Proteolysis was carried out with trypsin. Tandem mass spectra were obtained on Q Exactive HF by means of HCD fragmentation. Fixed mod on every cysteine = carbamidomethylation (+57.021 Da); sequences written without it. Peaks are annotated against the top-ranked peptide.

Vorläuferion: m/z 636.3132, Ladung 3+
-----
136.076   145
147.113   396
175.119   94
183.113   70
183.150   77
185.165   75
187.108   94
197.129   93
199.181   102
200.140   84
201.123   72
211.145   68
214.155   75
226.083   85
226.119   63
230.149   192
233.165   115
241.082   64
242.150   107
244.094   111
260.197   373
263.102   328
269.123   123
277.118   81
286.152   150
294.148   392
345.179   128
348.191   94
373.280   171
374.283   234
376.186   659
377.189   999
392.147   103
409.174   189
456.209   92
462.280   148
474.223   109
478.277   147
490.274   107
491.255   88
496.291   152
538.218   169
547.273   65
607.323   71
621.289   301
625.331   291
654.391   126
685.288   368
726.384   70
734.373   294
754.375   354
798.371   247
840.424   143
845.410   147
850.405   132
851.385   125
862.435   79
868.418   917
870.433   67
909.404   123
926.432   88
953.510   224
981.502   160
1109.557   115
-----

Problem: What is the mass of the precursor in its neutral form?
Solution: By the relation M = (m/z − 1.00728) × 3, M is 1905.918 Da.

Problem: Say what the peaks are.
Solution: 147.113 is y1 | 294.148 is y2 | 409.174 is y3 | 538.218 is y4 | 685.288 is y5 | 798.371 is y6 | 926.432 is y7 | 286.152 is b2 | 496.291 is b4 | 625.331 is b5 | 754.375 is b6 | 868.418 is b7 | 981.502 is b8 | 491.255 is b8 2+ | 1109.557 is b9 | 230.149 is y2-CH4SO | 277.118 is y2-NH3 | 345.179 is y3-CH4SO | 392.147 is y3-NH3 | 474.223 is y4-CH4SO | 621.289 is y5-CH4SO | 734.373 is y6-CH4SO | 862.435 is y7-CH4SO | 909.404 is y7-NH3 | 269.123 is b2-NH3 | 478.277 is b4-H2O | 607.323 is b5-H2O | 850.405 is b7-H2O | 851.385 is b7-NH3 | 726.384 is a6 | 840.424 is a7 | 953.510 is a8 | 183.150 is internal-PI-CO | 211.145 is internal-PI | 214.155 is internal-IQ-CO | 226.083 is internal-EN-H2O | 242.150 is internal-IQ | 244.094 is internal-EN

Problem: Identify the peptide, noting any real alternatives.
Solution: ERPIEENIQLFEDM(ox)K (almost certain)

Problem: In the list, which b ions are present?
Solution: b2, b4, b5, b6, b7, b8 and b9.

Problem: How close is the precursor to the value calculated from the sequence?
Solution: m/z calculated: 636.3120. Resulting error: +1.9 ppm.